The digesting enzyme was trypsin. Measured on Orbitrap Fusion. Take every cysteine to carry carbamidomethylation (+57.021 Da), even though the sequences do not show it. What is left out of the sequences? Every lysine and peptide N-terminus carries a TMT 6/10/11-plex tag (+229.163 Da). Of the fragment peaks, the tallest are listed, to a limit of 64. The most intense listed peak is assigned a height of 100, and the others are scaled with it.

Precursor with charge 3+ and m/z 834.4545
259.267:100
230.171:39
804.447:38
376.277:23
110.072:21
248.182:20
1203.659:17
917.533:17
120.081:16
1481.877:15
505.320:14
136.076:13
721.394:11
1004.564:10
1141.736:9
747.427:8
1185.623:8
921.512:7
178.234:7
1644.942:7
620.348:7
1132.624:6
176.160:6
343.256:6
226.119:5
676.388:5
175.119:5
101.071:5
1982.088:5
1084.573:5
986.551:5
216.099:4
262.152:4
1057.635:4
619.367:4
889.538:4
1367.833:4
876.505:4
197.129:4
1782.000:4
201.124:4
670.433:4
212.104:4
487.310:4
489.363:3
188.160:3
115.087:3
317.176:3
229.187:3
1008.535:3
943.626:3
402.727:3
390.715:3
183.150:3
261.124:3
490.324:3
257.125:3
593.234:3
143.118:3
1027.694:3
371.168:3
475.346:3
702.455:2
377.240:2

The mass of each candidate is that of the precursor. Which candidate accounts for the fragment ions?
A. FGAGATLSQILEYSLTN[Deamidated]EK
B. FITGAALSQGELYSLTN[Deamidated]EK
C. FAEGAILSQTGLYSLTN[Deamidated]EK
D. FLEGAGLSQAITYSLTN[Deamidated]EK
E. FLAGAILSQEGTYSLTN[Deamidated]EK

Answer: D
b and y ions matched to peaks: 7 for A, 8 for B, 7 for C, 17 for D and 9 for E.

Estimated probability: 0.99
Labelled peaks:
230.171,tag ion
804.447,b6
376.277,y1
1203.659,b10
917.533,b7
120.081,Imm-F
505.320,y2
136.076,Imm-Y
721.394,y4
1004.564,b8
747.427,b5
1185.623,y8
921.512,y6
620.348,y3
1132.624,b9
676.388,b4
101.071,Imm-Q
1084.573,y7
986.551,b8-H2O
619.367,b3
889.538,a7
487.310,y2-H2O
490.324,b2
377.240,b1